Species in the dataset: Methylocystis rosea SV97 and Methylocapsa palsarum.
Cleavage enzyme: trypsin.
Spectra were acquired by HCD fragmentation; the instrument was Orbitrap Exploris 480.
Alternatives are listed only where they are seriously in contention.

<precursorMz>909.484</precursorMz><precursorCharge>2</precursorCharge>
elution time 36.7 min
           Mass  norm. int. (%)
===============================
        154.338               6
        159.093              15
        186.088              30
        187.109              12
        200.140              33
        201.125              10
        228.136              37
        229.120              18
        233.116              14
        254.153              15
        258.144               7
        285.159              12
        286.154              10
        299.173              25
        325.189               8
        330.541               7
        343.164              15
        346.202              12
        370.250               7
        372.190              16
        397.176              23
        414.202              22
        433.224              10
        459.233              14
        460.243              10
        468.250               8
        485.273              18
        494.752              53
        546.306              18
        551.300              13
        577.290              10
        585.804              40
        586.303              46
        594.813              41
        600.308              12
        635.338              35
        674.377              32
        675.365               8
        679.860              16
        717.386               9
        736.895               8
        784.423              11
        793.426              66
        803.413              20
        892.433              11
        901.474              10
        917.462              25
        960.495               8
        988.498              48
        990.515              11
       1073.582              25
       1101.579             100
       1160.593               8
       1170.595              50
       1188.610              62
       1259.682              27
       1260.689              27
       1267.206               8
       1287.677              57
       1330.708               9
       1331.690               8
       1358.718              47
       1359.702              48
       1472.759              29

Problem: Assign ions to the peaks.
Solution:
233.116,y2 +DV
346.202,y3 +L
460.243,y4 +N
717.386,y7 +SVA
286.154,b2 +RE
433.224,b3 +F
546.306,b4 +I
674.377,b5 +Q
803.413,b6 +E
917.462,b7 +N
988.498,b8 +A
494.752,b8++
1101.579,b9 +L
551.300,b9++
1188.610,b10 +S
594.813,b10++
1287.677,b11 +V
1358.718,b12 +A
679.860,b12++
1472.759,b13 +N
736.895,b13++
793.426,b14++ +L
1170.595,b10-H2O
585.804,b10-H2O++
586.303,b10-NH3++
635.338,b11-H2O++
784.423,b14-H2O++
960.495,a8
1073.582,a9
1259.682,a11
186.088,int NA
187.109,int SV
200.140,int NL-CO
201.125,int LS
228.136,int NL
229.120,int LD
285.159,int VAN
299.173,int NAL
343.164,int NLD
372.190,int SVAN
414.202,int ANLD
1260.689,a11 isotope

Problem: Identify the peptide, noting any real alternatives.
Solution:
- REFIQENALSVANLDV (0.90)